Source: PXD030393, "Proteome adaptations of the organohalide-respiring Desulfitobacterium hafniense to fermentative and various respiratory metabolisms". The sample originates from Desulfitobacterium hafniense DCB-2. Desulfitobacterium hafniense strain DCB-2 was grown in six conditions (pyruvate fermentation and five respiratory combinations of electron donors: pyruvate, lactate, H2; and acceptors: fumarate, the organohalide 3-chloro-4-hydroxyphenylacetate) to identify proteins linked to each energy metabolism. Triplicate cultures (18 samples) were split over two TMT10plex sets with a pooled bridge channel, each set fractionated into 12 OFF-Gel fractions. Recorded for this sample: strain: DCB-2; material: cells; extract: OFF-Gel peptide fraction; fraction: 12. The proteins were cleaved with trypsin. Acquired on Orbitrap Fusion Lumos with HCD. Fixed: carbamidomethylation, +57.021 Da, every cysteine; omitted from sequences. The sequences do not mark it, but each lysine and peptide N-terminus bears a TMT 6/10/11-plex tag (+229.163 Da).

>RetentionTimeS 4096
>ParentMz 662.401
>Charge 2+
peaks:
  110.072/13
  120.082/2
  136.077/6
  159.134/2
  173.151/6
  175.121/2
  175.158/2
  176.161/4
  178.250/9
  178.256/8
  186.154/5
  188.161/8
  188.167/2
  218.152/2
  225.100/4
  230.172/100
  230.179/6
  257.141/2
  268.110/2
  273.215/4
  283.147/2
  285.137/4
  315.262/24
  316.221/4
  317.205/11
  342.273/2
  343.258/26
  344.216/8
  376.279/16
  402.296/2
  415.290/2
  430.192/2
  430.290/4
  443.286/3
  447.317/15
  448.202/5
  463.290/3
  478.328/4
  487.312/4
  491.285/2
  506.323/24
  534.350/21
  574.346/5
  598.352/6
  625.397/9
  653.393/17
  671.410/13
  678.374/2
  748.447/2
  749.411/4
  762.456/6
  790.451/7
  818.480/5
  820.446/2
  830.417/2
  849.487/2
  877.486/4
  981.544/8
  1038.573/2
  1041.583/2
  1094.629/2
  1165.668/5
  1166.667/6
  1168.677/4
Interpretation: IYFHSAK (99%)
Modifications: only the fixed ones
Molecular formula: C58[13C]8H100N12[15N]2O14
Calculated monoisotopic mass: 1322.7753 Da
Bonds covered: 6 of 6
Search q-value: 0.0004
From protein: Pyridoxamine 5'-phosphate oxidase-related FMN-binding (Dhaf_1739, B8FPX1)
Protein positions: 52-58
Organism: Desulfitobacterium hafniense
Observed mass: 1322.787 Da
Identified fragments: 110.072 imm. H, 120.082 imm. F, 136.077 imm. Y, 225.100 internal HS, 230.172 tag ion, 257.141 internal FH-CO, 285.137 internal FH, 315.262 a1, 343.258 b1, 376.279 y1, 430.290 y2-NH3, 447.317 y2, 448.202 internal YFH, 478.328 a2, 506.323 b2, 534.350 y3, 625.397 a3, 653.393 b3, 671.410 y4, 762.456 a4, 790.451 b4, 818.480 y5, 849.487 a5, 877.486 b5, 981.544 y6